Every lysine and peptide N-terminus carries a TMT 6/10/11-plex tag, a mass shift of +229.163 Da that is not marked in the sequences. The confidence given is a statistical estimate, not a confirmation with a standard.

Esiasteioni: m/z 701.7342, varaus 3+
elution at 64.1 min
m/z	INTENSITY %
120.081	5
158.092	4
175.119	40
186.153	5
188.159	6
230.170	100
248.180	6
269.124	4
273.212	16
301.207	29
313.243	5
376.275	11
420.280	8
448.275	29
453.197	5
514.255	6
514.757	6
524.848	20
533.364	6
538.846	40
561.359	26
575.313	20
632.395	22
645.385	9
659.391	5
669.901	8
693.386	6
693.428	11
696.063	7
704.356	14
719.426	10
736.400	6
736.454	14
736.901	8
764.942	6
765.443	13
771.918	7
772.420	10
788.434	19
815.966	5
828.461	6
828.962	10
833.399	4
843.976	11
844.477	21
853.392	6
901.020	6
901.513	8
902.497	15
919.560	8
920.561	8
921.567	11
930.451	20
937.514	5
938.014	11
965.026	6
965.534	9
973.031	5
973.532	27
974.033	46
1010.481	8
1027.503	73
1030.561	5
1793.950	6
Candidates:
- AFLASKPPEETGLER, probability 0.99
Chemical formula: C89[13C]8H157N21[15N]2O28
Bond coverage: 12 of 14
Organism: Drosophila melanogaster
Neutral mass: 2102.181 Da
Peak annotations:
175.119,y1
575.313,y5
704.356,y6
833.399,y7
930.451,y8
1027.503,y9
514.255,y9++
736.400,y11++
771.918,y12++
828.461,y13++
301.207,b1
448.275,b2
561.359,b3
632.395,b4
719.426,b5
538.846,b6++
764.942,b10++
843.976,b12++
158.092,y1-NH3
1010.481,y9-NH3
273.212,a1
420.280,a2
533.364,a3
696.063,prec-NH3+++
453.197,internal-PPEE
120.081,imm. F
230.170,cleaved tag
514.757,y9++ isotope
736.901,y11++ isotope
772.420,y12++ isotope
828.962,y13++ isotope
844.477,b12++ isotope

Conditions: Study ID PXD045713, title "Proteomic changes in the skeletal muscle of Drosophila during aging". The origin of the sample is Drosophila melanogaster. Sample conditions: run type: fraction series; strain: w1118; material: thorax (skeletal muscle), male; mixed conditions: age 1 week and 8 weeks; fraction: 3. Enzyme used for proteolysis: trypsin. How were the spectra acquired? On Orbitrap Fusion, using HCD.